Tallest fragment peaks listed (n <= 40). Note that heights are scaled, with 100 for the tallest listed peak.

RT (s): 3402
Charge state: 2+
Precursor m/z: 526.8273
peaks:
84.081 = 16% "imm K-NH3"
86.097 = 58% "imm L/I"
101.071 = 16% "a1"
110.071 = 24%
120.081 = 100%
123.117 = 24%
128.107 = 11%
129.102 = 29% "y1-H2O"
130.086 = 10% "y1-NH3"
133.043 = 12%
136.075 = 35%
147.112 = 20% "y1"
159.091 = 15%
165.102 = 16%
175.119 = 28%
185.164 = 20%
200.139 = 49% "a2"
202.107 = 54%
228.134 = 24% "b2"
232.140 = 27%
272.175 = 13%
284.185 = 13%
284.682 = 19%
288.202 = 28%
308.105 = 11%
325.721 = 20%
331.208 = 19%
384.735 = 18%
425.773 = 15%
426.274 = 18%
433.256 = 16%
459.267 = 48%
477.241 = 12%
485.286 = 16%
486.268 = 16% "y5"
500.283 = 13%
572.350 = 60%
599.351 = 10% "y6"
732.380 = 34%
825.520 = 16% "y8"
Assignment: (cam)-AVILIGGPQK [doubtful]
Neutral mass: 1051.640 Da

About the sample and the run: This sample is of Mus musculus origin. Conditions of this sample: strain: C57BL/6; material: jejunum enterocytes. Proteolysis: trypsin. Fragmentation mode: HCD.